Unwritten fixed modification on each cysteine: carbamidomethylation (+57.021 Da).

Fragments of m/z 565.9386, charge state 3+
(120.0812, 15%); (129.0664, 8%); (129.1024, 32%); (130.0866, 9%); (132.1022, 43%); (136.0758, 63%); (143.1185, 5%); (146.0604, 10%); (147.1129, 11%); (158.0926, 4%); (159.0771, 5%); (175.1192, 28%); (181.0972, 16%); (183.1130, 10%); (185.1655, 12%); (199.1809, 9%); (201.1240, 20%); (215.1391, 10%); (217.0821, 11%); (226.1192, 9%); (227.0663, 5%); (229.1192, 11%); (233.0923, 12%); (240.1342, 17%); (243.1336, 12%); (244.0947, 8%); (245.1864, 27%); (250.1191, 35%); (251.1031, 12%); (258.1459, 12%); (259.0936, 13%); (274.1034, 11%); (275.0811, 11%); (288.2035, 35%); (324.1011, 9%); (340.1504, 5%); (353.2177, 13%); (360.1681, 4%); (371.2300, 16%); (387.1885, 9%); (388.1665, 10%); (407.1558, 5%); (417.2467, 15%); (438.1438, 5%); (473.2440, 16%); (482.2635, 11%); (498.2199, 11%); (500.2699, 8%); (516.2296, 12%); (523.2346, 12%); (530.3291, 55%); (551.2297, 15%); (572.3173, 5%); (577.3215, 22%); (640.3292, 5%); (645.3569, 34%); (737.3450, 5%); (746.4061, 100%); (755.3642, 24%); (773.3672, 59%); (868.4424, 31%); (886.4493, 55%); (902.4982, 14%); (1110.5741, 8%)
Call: YCGGLQDGVTDIELR
ID confidence: secure, 99%
Modifications: only the fixed ones; Monoisotopic mass: 1694.7934 Da; Matched intensity: 38%; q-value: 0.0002; Protein's organism: Verticillium dahliae
What each peak is: 175.12 -> y1, 288.20 -> y2, 417.25 -> y3, 530.33 -> y4, 645.36 -> y5, 746.41 -> y6, 902.50 -> y8, 324.10 -> b2, 438.14 -> b4, 551.23 -> b5, 158.09 -> y1-NH3, 523.23 -> a5, 240.13 -> GVT-H2O internal, 258.15 -> GVT internal, 275.08 -> CGG internal, 388.17 -> CGGL internal, 136.08 -> Imm-Y

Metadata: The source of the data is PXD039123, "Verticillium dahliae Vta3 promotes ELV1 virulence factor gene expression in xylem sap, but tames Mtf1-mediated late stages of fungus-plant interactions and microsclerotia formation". Sample origin: Verticillium dahliae JR2. Experimental condition: strain: JR2; material: mycelium; medium: potato dextrose medium; time: 5 days growth; extract: GFP-Trap pull-down eluate. Digestion enzyme: trypsin. Measured on Q Exactive HF. The peak lists were processed by MaxQuant, which moves fragments of known charge to their 1+ m/z.